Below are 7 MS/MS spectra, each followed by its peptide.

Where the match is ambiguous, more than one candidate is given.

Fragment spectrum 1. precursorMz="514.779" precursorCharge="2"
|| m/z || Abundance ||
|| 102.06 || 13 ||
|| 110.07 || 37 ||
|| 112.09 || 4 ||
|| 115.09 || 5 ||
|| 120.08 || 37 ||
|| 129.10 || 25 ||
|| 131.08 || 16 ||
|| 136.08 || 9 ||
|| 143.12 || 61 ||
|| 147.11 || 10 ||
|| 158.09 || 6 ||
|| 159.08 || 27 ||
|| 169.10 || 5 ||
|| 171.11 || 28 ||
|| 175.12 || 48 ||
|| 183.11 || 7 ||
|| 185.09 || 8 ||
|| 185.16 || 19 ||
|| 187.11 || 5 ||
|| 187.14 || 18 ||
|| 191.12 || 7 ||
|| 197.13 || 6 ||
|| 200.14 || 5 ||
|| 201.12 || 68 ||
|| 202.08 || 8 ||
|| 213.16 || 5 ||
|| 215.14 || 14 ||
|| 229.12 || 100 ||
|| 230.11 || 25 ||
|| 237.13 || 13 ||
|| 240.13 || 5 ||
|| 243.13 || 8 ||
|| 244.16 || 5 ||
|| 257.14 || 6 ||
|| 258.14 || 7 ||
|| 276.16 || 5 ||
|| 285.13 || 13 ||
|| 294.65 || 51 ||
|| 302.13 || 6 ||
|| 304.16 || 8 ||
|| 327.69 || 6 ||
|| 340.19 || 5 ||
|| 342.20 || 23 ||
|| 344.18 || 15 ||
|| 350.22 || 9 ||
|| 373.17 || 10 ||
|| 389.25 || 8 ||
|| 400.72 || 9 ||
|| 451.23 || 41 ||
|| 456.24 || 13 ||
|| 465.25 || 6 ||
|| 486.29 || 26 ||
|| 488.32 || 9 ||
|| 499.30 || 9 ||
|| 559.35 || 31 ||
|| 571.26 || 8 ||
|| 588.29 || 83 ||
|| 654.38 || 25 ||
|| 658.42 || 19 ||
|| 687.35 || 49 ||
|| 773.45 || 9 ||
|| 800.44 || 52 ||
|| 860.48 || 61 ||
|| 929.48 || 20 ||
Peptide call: VELVHFER (confidence 99%)
Bonds covered: 7 of 7
Neutral mass: 1027.543 Da
Matched peaks: [(229.12, "b2"), (588.29, "y4"), (201.12, "a2"), (800.44, "y6"), (294.65, "y4^2"), (687.35, "y5"), (175.12, "y1"), (451.23, "y3"), (110.07, "H immonium"), (120.08, "F immonium"), (342.20, "b3"), (929.48, "y7"), (185.16, "int. LV-CO"), (344.18, "y5^2"), (215.14, "int. EL-CO"), (456.24, "y7-H2O^2"), (102.06, "E immonium"), (237.13, "int. VH"), (285.13, "int. HF"), (350.22, "int. LVH"), (400.72, "y6^2"), (243.13, "int. EL"), (571.26, "y4-NH3"), (304.16, "y2"), (158.09, "y1-NH3"), (257.14, "int. HF-CO"), (465.25, "y7^2"), (213.16, "int. LV"), (112.09, "R-NH3 immonium")]

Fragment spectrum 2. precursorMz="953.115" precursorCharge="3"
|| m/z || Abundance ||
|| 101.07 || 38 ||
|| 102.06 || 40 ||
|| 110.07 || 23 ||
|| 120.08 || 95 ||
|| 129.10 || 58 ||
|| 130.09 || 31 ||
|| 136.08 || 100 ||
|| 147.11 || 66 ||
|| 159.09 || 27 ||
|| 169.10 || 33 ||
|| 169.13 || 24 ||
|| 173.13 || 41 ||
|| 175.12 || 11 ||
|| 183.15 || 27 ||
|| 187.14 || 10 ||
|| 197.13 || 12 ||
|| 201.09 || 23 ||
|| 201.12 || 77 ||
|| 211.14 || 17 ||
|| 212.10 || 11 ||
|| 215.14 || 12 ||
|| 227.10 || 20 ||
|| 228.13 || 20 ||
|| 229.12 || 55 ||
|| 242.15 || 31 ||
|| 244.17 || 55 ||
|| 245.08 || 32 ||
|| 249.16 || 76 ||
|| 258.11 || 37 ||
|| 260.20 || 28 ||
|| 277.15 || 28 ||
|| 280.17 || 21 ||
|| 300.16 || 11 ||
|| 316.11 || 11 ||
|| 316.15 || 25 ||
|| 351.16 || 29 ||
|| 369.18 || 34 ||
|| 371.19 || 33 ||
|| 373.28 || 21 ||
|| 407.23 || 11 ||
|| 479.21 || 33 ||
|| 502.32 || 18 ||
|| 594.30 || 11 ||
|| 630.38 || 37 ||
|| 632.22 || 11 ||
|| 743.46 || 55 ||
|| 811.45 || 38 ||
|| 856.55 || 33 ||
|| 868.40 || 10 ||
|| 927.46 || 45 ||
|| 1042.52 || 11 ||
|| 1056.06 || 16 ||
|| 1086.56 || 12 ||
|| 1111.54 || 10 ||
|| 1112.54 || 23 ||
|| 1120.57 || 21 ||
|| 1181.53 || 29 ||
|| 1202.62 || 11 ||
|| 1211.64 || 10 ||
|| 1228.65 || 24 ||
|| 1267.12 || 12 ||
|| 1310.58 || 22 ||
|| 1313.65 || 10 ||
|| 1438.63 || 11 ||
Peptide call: YISDLFESDEDNAEDEQLLQELLK isolated at M+1 (confidence 85%) or YISDLFESDEDN(deam)AEDEQLLQELLK (confidence 5%)
Bonds covered: 10 of 23
Neutral mass: 2856.323 Da (M+1 peak)
Matched peaks, assuming the first: [(136.08, "Y immonium"), (120.08, "F immonium"), (249.16, "a2"), (147.11, "y1"), (129.10, "y1-H2O"), (743.46, "y6"), (102.06, "E immonium"), (101.07, "Q immonium"), (630.38, "y5"), (856.55, "y7"), (371.19, "int. EQL"), (479.21, "b4"), (130.09, "y1-NH3"), (260.20, "y2"), (277.15, "b2"), (316.15, "int. ISD"), (373.28, "y3"), (502.32, "y4"), (316.11, "int. AED"), (1211.64, "y10-NH3"), (187.14, "y3^2"), (868.40, "b7")]

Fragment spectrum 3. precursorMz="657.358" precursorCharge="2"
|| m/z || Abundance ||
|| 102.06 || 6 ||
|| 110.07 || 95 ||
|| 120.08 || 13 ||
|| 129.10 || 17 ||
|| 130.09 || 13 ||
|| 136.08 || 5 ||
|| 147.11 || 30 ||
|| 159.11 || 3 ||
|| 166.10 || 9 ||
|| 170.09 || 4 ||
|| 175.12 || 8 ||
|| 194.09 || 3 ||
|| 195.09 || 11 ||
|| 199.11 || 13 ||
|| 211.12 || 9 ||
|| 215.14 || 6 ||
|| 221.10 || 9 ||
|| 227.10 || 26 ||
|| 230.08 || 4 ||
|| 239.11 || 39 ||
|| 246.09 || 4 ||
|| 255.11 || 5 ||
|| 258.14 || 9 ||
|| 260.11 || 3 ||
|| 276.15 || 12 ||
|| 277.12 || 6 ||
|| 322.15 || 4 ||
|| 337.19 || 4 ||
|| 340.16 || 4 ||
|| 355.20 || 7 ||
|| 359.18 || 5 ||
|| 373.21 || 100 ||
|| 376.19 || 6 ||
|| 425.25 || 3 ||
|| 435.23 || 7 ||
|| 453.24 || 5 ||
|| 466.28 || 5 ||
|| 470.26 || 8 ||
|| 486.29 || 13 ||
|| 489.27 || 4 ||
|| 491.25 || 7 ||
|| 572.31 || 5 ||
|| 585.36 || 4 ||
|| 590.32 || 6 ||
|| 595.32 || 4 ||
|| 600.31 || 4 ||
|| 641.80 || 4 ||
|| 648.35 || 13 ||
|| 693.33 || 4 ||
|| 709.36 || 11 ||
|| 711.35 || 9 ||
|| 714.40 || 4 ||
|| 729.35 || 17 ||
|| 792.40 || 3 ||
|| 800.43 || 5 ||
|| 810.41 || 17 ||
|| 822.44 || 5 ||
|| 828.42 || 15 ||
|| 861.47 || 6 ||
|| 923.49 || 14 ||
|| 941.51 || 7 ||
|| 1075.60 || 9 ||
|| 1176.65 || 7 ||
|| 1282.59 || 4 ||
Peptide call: NMLIIADAPPEK isolated at M+2 (confidence 99%)
Bonds covered: 6 of 11
Neutral mass: 1312.701 Da (M+2 peak)
Matched peaks: [(373.21, "y3"), (147.11, "y1"), (129.10, "y1-H2O"), (130.09, "y1-NH3"), (276.15, "y2"), (258.14, "y2-H2O"), (470.26, "y4"), (355.20, "y3-H2O"), (102.06, "E immonium"), (359.18, "b3"), (822.44, "y8-H2O"), (246.09, "b2")]

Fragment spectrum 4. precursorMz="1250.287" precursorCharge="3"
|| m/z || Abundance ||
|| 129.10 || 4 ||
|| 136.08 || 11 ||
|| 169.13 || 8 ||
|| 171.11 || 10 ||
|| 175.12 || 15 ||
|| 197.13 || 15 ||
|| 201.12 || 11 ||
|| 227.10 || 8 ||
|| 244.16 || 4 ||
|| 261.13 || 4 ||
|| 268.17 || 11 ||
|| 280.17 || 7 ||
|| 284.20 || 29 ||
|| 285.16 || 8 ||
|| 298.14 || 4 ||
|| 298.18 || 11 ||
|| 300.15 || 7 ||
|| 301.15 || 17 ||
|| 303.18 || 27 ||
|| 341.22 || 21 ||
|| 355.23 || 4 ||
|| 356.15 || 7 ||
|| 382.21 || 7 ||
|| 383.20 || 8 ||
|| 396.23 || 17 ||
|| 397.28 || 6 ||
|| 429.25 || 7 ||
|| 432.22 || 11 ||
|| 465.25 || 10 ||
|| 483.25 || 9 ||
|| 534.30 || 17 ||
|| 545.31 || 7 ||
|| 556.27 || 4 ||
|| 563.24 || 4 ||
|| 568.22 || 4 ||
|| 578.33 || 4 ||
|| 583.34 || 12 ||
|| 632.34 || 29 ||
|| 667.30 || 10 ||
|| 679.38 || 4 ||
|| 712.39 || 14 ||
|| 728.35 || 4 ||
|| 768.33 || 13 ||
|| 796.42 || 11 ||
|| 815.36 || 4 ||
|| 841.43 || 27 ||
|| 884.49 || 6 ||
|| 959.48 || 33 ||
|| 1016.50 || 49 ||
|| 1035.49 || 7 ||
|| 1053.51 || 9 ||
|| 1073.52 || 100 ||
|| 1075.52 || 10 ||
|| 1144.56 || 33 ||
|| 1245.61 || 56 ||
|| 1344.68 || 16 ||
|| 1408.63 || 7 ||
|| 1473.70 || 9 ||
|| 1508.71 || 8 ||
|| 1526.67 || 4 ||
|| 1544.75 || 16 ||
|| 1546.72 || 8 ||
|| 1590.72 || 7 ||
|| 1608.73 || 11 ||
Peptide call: AVLLGEEEPDPEEVTPVAQSIAEVTAGGPTESLEQR isolated at M+1 (confidence 98%)
Bonds covered: 19 of 35
Neutral mass: 3747.839 Da (M+1 peak)
Matched peaks: [(1073.52, "y10"), (1245.61, "y12"), (1016.50, "y9"), (959.48, "y8"), (1144.56, "y11"), (632.34, "y5"), (284.20, "b3"), (303.18, "y2"), (841.43, "b8"), (396.23, "int. PVAQ"), (1544.75, "y15"), (1344.68, "y13"), (197.13, "int. PV"), (175.12, "y1"), (712.39, "b7"), (583.34, "b6"), (201.12, "int. VT"), (432.22, "y3"), (298.18, "int. VTP"), (268.17, "int. PVA"), (171.11, "b2"), (667.30, "int. PDPEEV"), (1053.51, "b10"), (483.25, "int. PVAQS"), (169.13, "int. PV-CO"), (227.10, "int. EP"), (1035.49, "b10-H2O"), (545.31, "y4"), (300.15, "int. LGE"), (280.17, "int. VTP-H2O"), (356.15, "int. EEP"), (397.28, "b4"), (568.22, "int. PDPEE"), (728.35, "y14-H2O^2")]

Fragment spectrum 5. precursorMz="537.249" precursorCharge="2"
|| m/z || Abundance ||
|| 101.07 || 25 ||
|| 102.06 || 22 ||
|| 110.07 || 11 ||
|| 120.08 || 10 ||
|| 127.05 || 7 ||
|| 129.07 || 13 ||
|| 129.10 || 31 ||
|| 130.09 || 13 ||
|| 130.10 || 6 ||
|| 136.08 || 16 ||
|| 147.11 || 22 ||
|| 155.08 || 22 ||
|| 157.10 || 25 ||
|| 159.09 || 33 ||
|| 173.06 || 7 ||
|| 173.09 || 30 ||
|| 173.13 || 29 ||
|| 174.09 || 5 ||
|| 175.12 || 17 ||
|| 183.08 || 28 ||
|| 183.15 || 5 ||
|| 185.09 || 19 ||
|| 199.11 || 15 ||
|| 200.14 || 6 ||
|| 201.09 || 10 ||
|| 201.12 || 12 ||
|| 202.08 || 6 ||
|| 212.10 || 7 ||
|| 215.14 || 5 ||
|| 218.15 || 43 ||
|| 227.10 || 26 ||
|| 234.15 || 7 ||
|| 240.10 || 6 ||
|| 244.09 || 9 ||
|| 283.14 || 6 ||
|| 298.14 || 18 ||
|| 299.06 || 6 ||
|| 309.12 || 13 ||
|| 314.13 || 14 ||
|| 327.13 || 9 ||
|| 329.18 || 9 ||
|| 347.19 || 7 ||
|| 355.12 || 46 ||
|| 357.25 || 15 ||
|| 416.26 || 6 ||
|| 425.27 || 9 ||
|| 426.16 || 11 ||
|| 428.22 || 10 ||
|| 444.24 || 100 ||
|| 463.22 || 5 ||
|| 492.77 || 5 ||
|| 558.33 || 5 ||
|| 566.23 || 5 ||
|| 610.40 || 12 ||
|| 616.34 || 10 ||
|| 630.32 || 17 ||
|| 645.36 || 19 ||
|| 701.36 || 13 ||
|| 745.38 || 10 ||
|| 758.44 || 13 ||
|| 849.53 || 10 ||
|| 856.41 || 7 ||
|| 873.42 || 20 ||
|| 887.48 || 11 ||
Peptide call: EAGDAWPEAK (confidence 99%)
Bonds covered: 7 of 9
Neutral mass: 1072.483 Da
Matched peaks: [(444.24, "y4"), (355.12, "b4-H2O"), (218.15, "y2"), (159.09, "W immonium"), (129.10, "y1-H2O"), (173.09, "a2"), (183.08, "b2-H2O"), (227.10, "int. PE"), (101.07, "int. AG-CO"), (147.11, "y1"), (102.06, "a1"), (298.14, "int. PEA"), (630.32, "y5"), (199.11, "int. PE-CO"), (130.09, "y1-NH3"), (701.36, "y6"), (129.07, "int. AG"), (201.12, "y2-NH3"), (426.16, "b5-H2O"), (201.09, "b2"), (329.18, "y3-H2O"), (244.09, "int. AGD"), (173.06, "int. GD"), (347.19, "y3"), (240.10, "b3-H2O"), (200.14, "y2-H2O")]

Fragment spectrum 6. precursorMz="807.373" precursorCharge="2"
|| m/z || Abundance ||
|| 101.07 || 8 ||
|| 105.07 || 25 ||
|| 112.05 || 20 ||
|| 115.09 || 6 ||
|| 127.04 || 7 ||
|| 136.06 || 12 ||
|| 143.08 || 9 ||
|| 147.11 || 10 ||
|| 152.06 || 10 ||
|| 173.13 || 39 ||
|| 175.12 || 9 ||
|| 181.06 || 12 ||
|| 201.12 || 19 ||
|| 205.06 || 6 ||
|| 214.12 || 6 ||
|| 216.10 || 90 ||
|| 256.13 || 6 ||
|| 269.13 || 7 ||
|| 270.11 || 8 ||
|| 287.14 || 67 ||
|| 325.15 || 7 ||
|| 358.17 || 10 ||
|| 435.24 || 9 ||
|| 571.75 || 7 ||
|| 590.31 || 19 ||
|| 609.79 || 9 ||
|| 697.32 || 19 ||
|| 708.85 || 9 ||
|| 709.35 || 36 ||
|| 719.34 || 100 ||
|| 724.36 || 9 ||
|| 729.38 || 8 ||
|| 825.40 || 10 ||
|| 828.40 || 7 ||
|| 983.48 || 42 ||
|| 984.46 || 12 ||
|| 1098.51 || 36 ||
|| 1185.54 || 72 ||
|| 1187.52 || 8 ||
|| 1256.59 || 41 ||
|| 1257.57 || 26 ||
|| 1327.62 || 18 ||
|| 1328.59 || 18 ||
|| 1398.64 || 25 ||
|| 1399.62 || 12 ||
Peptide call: SQAAASN(deam)GTTTTSPYR (confidence 99%)
Bonds covered: 10 of 15
Neutral mass: 1612.731 Da
Matched peaks: [(216.10, "b2"), (1185.54, "y11"), (287.14, "b3"), (983.48, "y9"), (1256.59, "y12"), (1098.51, "y10"), (1398.64, "y14"), (1327.62, "y13"), (358.17, "b4"), (825.40, "y7"), (435.24, "y3"), (724.36, "y6"), (175.12, "y1"), (143.08, "int. AA"), (101.07, "Q immonium"), (270.11, "b3-NH3"), (269.13, "b3-H2O"), (214.12, "int. AAA"), (115.09, "int. AA-CO")]

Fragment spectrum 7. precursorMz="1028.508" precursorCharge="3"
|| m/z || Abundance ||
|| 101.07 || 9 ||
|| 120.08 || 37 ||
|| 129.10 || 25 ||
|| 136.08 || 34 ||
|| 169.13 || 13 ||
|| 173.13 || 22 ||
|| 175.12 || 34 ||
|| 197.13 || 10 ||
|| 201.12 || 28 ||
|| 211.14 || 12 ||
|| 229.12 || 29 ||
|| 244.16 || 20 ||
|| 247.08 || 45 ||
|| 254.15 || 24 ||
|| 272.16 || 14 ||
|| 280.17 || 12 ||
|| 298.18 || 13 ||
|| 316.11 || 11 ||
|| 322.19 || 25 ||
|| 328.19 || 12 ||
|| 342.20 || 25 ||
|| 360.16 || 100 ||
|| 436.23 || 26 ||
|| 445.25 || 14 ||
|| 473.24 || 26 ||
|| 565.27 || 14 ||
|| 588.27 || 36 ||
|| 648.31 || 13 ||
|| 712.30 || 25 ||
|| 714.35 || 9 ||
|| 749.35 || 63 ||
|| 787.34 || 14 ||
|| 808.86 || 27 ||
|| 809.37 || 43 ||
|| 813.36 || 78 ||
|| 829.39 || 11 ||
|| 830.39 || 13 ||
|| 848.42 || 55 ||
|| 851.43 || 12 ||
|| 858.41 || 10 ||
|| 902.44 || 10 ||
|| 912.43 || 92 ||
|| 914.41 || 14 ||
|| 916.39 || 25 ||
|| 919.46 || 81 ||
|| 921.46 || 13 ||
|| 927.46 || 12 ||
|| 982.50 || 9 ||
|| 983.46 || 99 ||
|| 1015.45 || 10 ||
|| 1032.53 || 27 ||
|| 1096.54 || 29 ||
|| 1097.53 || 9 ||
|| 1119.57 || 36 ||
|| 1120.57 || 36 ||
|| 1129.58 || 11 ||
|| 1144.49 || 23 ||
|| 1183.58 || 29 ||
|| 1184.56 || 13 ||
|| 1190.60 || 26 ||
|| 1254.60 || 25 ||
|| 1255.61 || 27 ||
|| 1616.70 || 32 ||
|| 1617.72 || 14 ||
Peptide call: MDLIDLEDDKIDAEVLASLAVTM(ox)ENFR isolated at M+1 (confidence 99%)
Bonds covered: 18 of 26
Neutral mass: 3082.502 Da (M+1 peak)
Matched peaks: [(360.16, "b3"), (983.46, "y8"), (912.43, "y7"), (919.46, "y8-CH4SO"), (813.36, "y6"), (749.35, "y6-CH4SO"), (848.42, "y7-CH4SO"), (247.08, "b2"), (809.37, "b14^2+i"), (120.08, "F immonium"), (1120.57, "y10-CH4SO+i"), (1119.57, "y10-CH4SO"), (588.27, "b5"), (175.12, "y1"), (229.12, "int. DL"), (1096.54, "y9"), (1183.58, "y10"), (201.12, "int. SL"), (1255.61, "y11+i"), (808.86, "b14^2"), (1190.60, "y11-CH4SO"), (436.23, "y3"), (473.24, "b4"), (342.20, "int. DLI"), (712.30, "y5"), (322.19, "y2"), (1254.60, "y11"), (254.15, "int. LAS-H2O"), (173.13, "int. SL-CO"), (445.25, "a4"), (272.16, "int. LAS"), (565.27, "y4"), (648.31, "y5-CH4SO"), (830.39, "b7"), (316.11, "int. DAE"), (858.41, "b15^2")]

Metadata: This one is from Drosophila melanogaster. Cleavage enzyme: trypsin. Precursors were fragmented using HCD; instrument: Q Exactive.